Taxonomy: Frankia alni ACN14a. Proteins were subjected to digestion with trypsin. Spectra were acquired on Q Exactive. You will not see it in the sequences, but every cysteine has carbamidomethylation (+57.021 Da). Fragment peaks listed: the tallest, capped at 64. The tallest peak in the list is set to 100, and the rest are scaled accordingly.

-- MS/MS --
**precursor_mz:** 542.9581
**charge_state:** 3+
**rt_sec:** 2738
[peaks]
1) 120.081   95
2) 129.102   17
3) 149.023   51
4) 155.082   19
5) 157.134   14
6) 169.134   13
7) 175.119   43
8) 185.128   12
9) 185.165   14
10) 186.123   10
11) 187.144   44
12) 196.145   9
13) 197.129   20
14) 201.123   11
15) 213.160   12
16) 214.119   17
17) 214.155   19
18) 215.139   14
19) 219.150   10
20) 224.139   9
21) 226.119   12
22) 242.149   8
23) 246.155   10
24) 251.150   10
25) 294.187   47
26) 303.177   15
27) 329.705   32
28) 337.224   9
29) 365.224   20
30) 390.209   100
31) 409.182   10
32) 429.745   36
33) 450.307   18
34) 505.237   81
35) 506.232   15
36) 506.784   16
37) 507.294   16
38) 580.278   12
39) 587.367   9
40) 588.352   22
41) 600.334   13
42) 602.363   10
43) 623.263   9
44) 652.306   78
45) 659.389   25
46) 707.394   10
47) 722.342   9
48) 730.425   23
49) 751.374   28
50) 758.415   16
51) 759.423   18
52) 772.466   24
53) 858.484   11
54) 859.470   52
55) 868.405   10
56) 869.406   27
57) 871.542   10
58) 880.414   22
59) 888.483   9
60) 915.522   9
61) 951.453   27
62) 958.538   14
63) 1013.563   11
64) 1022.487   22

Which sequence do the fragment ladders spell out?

The precursor is at m/z 542.9581, its charge is 3+, and its neutral mass is 1625.852 Da.

y ladder, starting at 19.018 for water plus a proton, read from the C-terminus:
y1 175.119: +156.101 = R
y2 246.155: +71.036 = A
y3 303.177: +57.022 = G
y4 390.209: +87.032 = S
y5 505.237: +115.028 = D
y6 652.306: +147.069 = F
y7 751.374: +99.068 = V
y8 880.414: +129.040 = E
y9 951.453: +71.039 = A
y10 1022.487: +71.034 = A
MH+ exceeds the last y ion by 604.37, corresponding to a gap, not read here

Combined: (604.37 Da)AAEVFDSGAR. These steps give only the mass of each gap.

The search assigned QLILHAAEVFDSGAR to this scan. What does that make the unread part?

- QLILH: calculated 604.370, observed 604.37
The peptide's calculated mass is 1625.853 Da.

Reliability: confident
Matched peaks: 120.08 [immonium F], 175.12 [y1], 214.16 [a2], 224.14 [b2-H2O], 242.15 [b2], 246.16 [y2], 251.15 [internal LH], 294.19 [b5-H2O++], 303.18 [y3], 329.71 [b6-H2O++], 337.22 [b3-H2O], 365.22 [b7-H2O++], 390.21 [y4], 409.18 [internal HAAE], 429.75 [b8-H2O++], 450.31 [b4-H2O], 505.24 [y5], 580.28 [y11++], 587.37 [b5-H2O], 588.35 [b5-NH3], 652.31 [y6], 659.39 [b6-NH3], 730.43 [b7-NH3], 751.37 [y7], 858.48 [b8-H2O], 859.47 [b8-NH3], 880.41 [y8], 951.45 [y9], 958.54 [b9-NH3], 1022.49 [y10]